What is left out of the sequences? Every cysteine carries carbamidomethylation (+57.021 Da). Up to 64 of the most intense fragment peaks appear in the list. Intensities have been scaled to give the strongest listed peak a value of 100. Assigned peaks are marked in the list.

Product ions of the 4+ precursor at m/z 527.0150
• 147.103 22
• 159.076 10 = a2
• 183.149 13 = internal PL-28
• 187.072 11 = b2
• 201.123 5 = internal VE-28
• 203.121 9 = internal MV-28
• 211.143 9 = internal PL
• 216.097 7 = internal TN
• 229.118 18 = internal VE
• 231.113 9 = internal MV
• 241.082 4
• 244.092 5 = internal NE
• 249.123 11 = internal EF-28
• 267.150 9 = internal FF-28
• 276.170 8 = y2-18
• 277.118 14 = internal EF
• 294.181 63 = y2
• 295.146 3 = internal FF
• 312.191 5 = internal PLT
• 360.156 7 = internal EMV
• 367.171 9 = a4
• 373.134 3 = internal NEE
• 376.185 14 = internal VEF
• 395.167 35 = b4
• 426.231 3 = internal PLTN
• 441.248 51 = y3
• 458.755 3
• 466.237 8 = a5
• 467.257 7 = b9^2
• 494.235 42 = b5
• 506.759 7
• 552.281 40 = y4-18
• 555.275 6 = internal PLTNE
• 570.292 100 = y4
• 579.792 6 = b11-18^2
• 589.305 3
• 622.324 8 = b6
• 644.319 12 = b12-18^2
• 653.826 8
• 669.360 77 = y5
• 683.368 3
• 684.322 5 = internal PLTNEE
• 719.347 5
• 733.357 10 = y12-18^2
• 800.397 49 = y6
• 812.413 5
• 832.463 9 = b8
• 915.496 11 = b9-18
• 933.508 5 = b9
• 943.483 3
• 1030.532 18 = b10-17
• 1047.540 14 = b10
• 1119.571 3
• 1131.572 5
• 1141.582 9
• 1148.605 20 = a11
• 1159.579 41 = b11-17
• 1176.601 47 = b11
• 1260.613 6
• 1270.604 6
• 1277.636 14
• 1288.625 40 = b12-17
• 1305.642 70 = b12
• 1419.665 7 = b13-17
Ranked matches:
* DAAHVKPLTNEEMVEFFK 99%
Mods: none
Formula: C95H145N23O29S
Precursor error: +0.5 ppm
Protein: Uncharacterized protein (SMACR_12071, A0A8S8ZY69)
Protein positions: 1111-1128
Protein's organism: Sordaria macrospora

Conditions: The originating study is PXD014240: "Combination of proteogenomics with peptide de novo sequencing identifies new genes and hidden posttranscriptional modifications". The sample was prepared from Sordaria macrospora. The sample: strain: R19027 (wild type); genotype: wild type; genome: PRJNA391581; material: mycelium; time: 7 days; medium: BMM liquid medium; method: trypsin digestion, pH 8. Proteins were proteolysed with trypsin.